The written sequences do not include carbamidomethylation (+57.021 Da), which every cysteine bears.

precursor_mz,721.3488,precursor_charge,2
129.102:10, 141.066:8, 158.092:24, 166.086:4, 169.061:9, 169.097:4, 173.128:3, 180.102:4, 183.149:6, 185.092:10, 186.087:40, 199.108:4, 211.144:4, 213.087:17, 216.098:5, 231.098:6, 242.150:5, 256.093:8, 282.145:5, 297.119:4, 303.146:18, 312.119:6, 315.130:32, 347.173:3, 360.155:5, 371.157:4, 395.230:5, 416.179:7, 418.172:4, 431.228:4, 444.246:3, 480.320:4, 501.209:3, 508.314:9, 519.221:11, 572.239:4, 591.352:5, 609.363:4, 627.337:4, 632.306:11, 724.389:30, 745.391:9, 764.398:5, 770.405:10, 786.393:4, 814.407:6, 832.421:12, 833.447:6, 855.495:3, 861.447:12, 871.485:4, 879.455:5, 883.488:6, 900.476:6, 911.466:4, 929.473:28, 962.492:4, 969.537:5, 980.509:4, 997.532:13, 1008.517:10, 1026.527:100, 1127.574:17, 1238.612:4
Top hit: NAETPPSLLTDHF (0.99)
Chemical formula: C64H96N16O22
Explained intensity: 66%
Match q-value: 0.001
Protein's organism: Caenorhabditis elegans
Neutral mass: 1440.683 Da
Order not fixed by the main ion series: N1-A2
Annotated peaks:
166.086	y1+
303.146	y2+
418.172	y3+
519.221	y4+
632.306	y5+
745.391	y6+
832.421	y7+
929.473	y8+
1026.527	y9+
1127.574	y10+
186.087	b2+
315.130	b3+
416.179	b4+
501.209	y4-H2O+
814.407	y7-H2O+
911.466	y8-H2O+
1008.517	y9-H2O+
1238.612	y11-H2O+
169.061	b2-NH3+
297.119	b3-H2O+
158.092	a2+
185.092	PS internal
199.108	TP internal
213.087	ET-H2O internal
231.098	ET internal
282.145	PPS internal
395.230	PPSL internal
508.314	PPSLL internal
609.363	PPSLLT internal
627.337	PSLLTD internal

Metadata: Biological source: Caenorhabditis elegans. Experimental condition: strain: syp-4::ha(ie29); gfp::cosa-1(meIs8); genotype: HA-tagged SYP-4, GFP-tagged COSA-1; material: meiotic nuclei from germline; time: young adult (48 hours after L1); medium: peptone-enriched nematode growth medium with E. coli OP50; treatment: bait: anti-HA antibody (SYP-4::HA); extract: anti-HA immunoprecipitation, in-gel digestion. Proteolysis was carried out with chymotrypsin.